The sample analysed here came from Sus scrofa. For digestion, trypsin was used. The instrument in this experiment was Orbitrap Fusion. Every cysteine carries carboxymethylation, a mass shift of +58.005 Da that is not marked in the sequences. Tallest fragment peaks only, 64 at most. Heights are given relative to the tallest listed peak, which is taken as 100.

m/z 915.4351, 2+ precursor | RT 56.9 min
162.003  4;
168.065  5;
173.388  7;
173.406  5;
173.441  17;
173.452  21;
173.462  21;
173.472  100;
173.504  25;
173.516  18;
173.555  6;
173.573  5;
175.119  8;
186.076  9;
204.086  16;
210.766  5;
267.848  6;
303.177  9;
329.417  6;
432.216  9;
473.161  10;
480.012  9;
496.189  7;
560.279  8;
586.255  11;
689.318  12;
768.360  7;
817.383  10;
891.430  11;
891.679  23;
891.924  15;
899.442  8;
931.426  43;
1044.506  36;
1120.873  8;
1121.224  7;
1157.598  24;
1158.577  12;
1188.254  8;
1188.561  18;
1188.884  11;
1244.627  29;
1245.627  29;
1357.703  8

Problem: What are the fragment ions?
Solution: y1 = 175.119 | y2 = 303.177 | y3 = 432.216 | y4 = 560.279 | y5 = 689.318 | y6 = 817.383 | y7 = 931.426 | y8 = 1044.506 | y9 = 1157.598 | y10 = 1244.627 | y11 = 1357.703 | b4 = 473.161 | b5 = 586.255 | b8 = 899.442 | b7-H2O = 768.360 | y10 isotope = 1245.627

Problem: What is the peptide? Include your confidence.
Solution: DNENLSLLNQEQEQR 99%

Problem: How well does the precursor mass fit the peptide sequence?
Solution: Calculation gives m/z 915.4348, hence an error of +0.3 ppm.

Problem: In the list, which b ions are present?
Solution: b4, b5 and b8.

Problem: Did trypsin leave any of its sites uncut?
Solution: None were missed.